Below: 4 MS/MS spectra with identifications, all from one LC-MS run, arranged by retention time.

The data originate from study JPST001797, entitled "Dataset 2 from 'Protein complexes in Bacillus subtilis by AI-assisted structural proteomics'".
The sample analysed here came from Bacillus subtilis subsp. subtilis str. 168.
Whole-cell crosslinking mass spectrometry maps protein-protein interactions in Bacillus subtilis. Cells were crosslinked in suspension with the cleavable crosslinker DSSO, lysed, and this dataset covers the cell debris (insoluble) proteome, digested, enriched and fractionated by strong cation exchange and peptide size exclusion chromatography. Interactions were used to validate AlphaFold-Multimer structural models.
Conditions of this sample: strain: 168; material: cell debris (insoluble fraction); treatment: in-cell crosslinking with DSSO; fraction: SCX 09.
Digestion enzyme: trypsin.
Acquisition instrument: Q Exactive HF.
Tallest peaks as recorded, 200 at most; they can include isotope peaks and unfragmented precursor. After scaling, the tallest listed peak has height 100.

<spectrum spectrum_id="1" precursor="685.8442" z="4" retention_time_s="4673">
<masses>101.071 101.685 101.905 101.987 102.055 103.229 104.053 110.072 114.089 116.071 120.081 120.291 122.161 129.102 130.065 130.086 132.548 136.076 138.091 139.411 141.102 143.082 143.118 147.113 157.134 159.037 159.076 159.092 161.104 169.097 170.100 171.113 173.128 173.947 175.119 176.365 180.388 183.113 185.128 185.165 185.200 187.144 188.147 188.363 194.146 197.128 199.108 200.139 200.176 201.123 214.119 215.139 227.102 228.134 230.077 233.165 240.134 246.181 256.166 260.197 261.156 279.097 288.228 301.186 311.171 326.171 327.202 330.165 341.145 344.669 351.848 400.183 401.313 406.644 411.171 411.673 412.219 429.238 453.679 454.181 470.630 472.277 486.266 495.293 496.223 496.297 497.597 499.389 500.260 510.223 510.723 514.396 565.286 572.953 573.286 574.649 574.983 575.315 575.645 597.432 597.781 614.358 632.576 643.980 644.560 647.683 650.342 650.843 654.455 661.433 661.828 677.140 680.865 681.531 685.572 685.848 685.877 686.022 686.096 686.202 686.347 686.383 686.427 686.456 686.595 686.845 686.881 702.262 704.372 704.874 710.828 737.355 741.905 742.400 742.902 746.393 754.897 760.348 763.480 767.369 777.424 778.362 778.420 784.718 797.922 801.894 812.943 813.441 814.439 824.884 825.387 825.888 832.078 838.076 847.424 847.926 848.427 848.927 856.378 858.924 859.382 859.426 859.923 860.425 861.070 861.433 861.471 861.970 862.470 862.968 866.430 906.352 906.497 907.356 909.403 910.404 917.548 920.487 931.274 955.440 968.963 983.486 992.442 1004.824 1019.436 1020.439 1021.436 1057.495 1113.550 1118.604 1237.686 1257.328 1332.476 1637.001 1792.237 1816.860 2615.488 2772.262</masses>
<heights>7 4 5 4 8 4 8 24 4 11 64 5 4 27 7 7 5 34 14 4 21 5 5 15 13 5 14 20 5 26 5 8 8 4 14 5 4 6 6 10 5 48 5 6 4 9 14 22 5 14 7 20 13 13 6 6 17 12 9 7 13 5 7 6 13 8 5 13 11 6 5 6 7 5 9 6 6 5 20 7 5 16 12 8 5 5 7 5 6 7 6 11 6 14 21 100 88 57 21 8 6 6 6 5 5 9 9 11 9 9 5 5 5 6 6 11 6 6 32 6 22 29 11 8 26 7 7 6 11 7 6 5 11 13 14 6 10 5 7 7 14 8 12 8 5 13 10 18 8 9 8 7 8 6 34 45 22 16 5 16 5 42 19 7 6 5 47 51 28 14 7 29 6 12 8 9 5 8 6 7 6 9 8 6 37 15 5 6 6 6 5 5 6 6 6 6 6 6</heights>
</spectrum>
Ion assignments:
y1 +K 147.113
y2 +N 261.156
y4 +PQ 486.266
y5 +K 614.358
y13 2+ 741.905
y14 2+ +A 777.424
y15 2+ +A 812.943
y16 2+ +P 861.471
y16 3+ 574.649
b5 702.262
b7 +FG 906.352
b8 +L 1019.436
b21 3+ 784.718
y1-H2O 129.102
y1-NH3 130.086
b8-CH4SO 955.440
prec 4+ 685.848
internal AAA 214.119
internal PAA 240.134
internal AAL 256.166
internal PAAA 311.171
internal AAAL 327.202
internal PAAALA 495.293
imm Q 101.071
imm E 102.055
imm M 104.053
imm H 110.072
imm F 120.081
imm Y 136.076
internal PAAALA isotope 496.297
y16 3+ isotope 574.983
y16 3+ 2nd isotope 575.315
y16 3+ 3rd isotope 575.645
prec 4+ isotope 686.096
prec 4+ 2nd isotope 686.347
y13 2+ isotope 742.400
y13 2+ 2nd isotope 742.902
y15 2+ isotope 813.441
y16 2+ isotope 861.970
y16 2+ 2nd isotope 862.470
y16 2+ 3rd isotope 862.968
b7 isotope 907.356
b8 isotope 1020.439
b8 2nd isotope 1021.436
Candidates, best first:
1. YPFM[Oxidation]M[Oxidation]FGLPAAALAIYHEAKPQNK (strong)
Modifications: oxidation on M4 and oxidation on M5 | Formula: C128H190N30O33S2 | Backbone bonds with an ion: 11 of 23

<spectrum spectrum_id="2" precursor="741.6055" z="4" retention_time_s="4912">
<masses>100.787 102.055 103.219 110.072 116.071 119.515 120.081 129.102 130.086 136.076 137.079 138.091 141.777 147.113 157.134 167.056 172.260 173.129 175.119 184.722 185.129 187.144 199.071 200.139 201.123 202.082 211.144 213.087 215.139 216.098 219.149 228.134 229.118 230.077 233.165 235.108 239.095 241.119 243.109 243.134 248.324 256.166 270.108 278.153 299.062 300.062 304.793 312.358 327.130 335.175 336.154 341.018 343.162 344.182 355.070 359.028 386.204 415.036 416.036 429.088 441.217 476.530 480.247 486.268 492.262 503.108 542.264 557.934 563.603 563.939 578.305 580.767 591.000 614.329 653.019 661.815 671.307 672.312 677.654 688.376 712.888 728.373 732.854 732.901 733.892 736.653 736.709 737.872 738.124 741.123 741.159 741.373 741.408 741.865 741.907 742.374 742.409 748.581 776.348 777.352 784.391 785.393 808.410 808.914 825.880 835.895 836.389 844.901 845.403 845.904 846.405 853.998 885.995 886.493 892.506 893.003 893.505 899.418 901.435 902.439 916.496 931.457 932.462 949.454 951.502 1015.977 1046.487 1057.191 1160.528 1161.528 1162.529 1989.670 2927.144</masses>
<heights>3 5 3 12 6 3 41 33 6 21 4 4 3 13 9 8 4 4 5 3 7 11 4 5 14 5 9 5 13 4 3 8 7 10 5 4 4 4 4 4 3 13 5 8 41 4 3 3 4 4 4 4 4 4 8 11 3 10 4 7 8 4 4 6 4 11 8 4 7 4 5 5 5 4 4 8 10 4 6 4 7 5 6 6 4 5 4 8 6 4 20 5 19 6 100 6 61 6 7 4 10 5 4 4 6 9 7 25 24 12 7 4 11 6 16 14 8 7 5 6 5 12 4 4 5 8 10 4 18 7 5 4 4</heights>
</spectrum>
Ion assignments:
y1 +K 147.113
y2 +M 278.153
y3 +Y 441.217
y4 +T 542.264
y5 +E 671.307
y5 2+ 336.154
y6 +I 784.391
y7 +F 931.457
y8 +D 1046.487
y9 +N 1160.528
y9 2+ 580.767
b16 2+ 902.439
y1-H2O 129.102
y1-NH3 130.086
b2-CH4SO 213.087
b4-NH3 2+ 243.109
a1 102.055
internal GPD 270.108
internal PDN 327.130
internal NDL 343.162
internal EIT 344.182
imm H 110.072
imm F 120.081
imm Y 136.076
imm Y isotope 137.079
y5 isotope 672.312
y6 isotope 785.393
y7 isotope 932.462
y9 isotope 1161.528
y9 2nd isotope 1162.529
Candidates, best first:
1. EM[Oxidation]KPLPHEITGPDNDLNDFIETYMK (strong)
Modifications: oxidation on M2 | Formula: C130H199N31O44S2 | Backbone bonds with an ion: 9 of 24

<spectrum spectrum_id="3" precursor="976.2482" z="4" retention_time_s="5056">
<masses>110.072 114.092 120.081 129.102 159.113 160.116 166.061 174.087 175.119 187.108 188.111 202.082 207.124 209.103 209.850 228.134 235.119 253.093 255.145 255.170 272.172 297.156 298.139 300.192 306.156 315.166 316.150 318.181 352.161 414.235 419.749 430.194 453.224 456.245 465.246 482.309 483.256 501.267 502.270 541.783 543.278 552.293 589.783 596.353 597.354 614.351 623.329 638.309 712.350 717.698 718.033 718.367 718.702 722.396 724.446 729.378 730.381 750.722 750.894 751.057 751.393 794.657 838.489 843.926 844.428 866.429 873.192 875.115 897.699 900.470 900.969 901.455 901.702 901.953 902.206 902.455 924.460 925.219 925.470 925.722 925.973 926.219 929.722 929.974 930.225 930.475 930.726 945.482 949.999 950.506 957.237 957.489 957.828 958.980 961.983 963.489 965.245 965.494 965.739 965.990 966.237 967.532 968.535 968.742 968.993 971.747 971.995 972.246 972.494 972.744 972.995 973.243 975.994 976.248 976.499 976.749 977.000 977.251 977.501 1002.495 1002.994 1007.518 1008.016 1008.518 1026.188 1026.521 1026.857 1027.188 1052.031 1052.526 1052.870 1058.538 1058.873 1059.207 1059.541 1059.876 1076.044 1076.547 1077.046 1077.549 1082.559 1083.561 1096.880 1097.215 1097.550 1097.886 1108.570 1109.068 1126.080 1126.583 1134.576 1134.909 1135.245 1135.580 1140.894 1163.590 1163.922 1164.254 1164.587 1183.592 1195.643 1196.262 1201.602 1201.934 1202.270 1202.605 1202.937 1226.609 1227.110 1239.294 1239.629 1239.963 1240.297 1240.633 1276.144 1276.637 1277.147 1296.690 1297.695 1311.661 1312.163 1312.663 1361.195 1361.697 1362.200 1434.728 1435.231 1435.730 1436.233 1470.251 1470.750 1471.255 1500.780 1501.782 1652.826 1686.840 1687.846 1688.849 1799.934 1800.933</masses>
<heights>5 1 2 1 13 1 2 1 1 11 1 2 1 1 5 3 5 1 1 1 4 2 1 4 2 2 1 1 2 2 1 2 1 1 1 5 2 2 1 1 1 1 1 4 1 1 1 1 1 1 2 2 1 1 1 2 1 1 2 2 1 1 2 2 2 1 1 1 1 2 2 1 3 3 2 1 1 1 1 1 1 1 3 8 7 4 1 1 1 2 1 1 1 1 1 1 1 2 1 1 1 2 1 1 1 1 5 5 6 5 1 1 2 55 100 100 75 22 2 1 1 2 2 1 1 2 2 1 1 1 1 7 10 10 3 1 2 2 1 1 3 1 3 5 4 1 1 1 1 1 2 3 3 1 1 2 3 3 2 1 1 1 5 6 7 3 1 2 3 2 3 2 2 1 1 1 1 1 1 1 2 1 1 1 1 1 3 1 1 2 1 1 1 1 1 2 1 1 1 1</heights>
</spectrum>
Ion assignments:
y1 +R 175.119
y2 +P 272.172
y4 +PL 482.309
y5 +N 596.353
y6 +K 724.446
y7 +N 838.489
y7 2+ 419.749
y8 +E 967.532
y9 +D 1082.559
y9 2+ 541.783
y10 +L 1195.643
y11 +T 1296.690
y13 +GF 1500.780
y13 2+ 750.894
y15 +GE 1686.840
y15 2+ 843.926
y16 +L 1799.934
y16 2+ 900.470
y17 2+ +V 949.999
y18 2+ +D 1007.518
y19 2+ +H 1076.044
y19 3+ 717.698
y20 3+ +V 750.722
y22 2+ +SD 1226.609
y23 2+ +V 1276.144
y24 2+ +A 1311.661
y25 2+ +V 1361.195
y26 2+ +F 1434.728
y27 2+ +A 1470.251
y28 3+ +H 1026.188
y29 3+ +P 1058.538
y30 3+ +D 1096.880
y31 3+ +I 1134.576
y32 3+ +S 1163.590
y33 4+ +N 901.455
y34 3+ +I 1239.294
y34 4+ 929.722
b2 +SV 187.108
b3 +I 300.192
b4 +N 414.235
b5 +S 501.267
b6 +I 614.351
b7 +D 729.378
b9 +PH 963.489
b16 1652.826
b19 2+ +VHD 1002.495
b20 2+ +V 1052.031
b21 2+ +L 1108.570
b23 2+ +GE 1201.602
b32 3+ 1140.894
y2-NH3 255.145
b5-H2O 483.256
b7-NH3 712.350
b9-H2O 945.482
a2 159.113
prec-H2O 4+ 971.747
prec-NH3 4+ 971.995
prec 4+ 976.248
internal NS-CO 174.087
internal NS 202.082
internal PH-CO 207.124
internal HA 209.103
internal IN 228.134
internal PH 235.119
internal HD 253.093
internal INS-H2O 297.156
internal SID-H2O 298.139
internal PHA 306.156
internal INS 315.166
internal SID 316.150
internal AFV 318.181
internal DVH 352.161
internal NSID 430.194
internal PHAF 453.224
internal HDVL 465.246
internal PHAFV 552.293
internal PHAFVA 623.329
imm H 110.072
imm F 120.081
a2 isotope 160.116
b2 isotope 188.111
b5 isotope 502.270
y5 isotope 597.354
y19 3+ isotope 718.033
y19 3+ 2nd isotope 718.367
y19 3+ 3rd isotope 718.702
b7 isotope 730.381
y13 2+ isotope 751.393
y15 2+ isotope 844.428
y16 2+ isotope 900.969
y33 4+ isotope 901.702
y33 4+ 2nd isotope 901.953
y33 4+ 3rd isotope 902.206
y34 4+ isotope 929.974
y34 4+ 2nd isotope 930.225
y34 4+ 3rd isotope 930.475
y17 2+ isotope 950.506
y8 isotope 968.535
prec-NH3 4+ isotope 972.246
prec-NH3 4+ 2nd isotope 972.494
prec-NH3 4+ 3rd isotope 972.744
prec 4+ isotope 976.499
prec 4+ 2nd isotope 976.749
prec 4+ 3rd isotope 977.000
b19 2+ isotope 1002.994
y18 2+ isotope 1008.016
y18 2+ 2nd isotope 1008.518
y28 3+ isotope 1026.521
y28 3+ 2nd isotope 1026.857
y28 3+ 3rd isotope 1027.188
b20 2+ isotope 1052.526
y29 3+ isotope 1058.873
y29 3+ 2nd isotope 1059.207
y29 3+ 3rd isotope 1059.541
y19 2+ isotope 1076.547
y19 2+ 2nd isotope 1077.046
y19 2+ 3rd isotope 1077.549
y9 isotope 1083.561
y30 3+ isotope 1097.215
y30 3+ 2nd isotope 1097.550
y30 3+ 3rd isotope 1097.886
b21 2+ isotope 1109.068
y31 3+ isotope 1134.909
y31 3+ 2nd isotope 1135.245
y31 3+ 3rd isotope 1135.580
y32 3+ isotope 1163.922
y32 3+ 2nd isotope 1164.254
y32 3+ 3rd isotope 1164.587
y22 2+ isotope 1227.110
y34 3+ isotope 1239.629
y34 3+ 2nd isotope 1239.963
y34 3+ 3rd isotope 1240.297
y23 2+ isotope 1276.637
y23 2+ 2nd isotope 1277.147
y11 isotope 1297.695
y24 2+ isotope 1312.163
y24 2+ 2nd isotope 1312.663
y25 2+ isotope 1361.697
y25 2+ 2nd isotope 1362.200
y26 2+ isotope 1435.231
y26 2+ 2nd isotope 1435.730
y26 2+ 3rd isotope 1436.233
y27 2+ isotope 1470.750
y27 2+ 2nd isotope 1471.255
y13 isotope 1501.782
y15 isotope 1687.846
y15 2nd isotope 1688.849
y16 isotope 1800.933
Candidates, best first:
1. SVINSIDPHAFVAVSDVHDVLGEGFTLDENKNPLPR (very strong)
Modifications: none | Formula: C173H269N47O56 | Backbone bonds with an ion: 30 of 35

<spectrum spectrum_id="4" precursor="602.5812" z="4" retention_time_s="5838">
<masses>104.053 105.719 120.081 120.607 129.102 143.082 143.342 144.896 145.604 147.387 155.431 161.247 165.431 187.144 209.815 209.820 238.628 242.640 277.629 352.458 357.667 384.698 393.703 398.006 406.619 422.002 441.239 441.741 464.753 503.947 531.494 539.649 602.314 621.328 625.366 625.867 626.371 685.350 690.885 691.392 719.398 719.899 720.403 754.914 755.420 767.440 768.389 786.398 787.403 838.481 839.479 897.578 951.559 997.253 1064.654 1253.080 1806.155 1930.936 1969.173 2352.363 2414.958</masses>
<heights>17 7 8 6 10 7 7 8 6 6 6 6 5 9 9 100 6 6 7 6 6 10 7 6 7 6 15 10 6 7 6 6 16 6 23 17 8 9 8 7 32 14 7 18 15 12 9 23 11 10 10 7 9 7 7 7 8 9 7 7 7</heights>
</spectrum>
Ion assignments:
y7 767.440
y8 +A 838.481
y9 +I 951.559
y10 +L 1064.654
y13 2+ +GGA 625.366
y14 2+ +M 690.885
y15 2+ +G 719.398
y16 2+ +A 754.914
b7 685.350
b8 +T 786.398
b8 2+ 393.703
y1-H2O 129.102
b6-H2O 2+ 277.629
b8-H2O 768.389
b8-H2O 2+ 384.698
b9-H2O 2+ 441.239
imm M 104.053
b9-H2O 2+ isotope 441.741
y13 2+ isotope 625.867
y13 2+ 2nd isotope 626.371
y14 2+ isotope 691.392
y15 2+ isotope 719.899
y15 2+ 2nd isotope 720.403
y16 2+ isotope 755.420
b8 isotope 787.403
y8 isotope 839.479
Candidates, best first:
1. KGEADAITIAGMGGALIAHILEAGK (strong)
Modifications: none | Formula: C105H179N29O33S | Backbone bonds with an ion: 10 of 24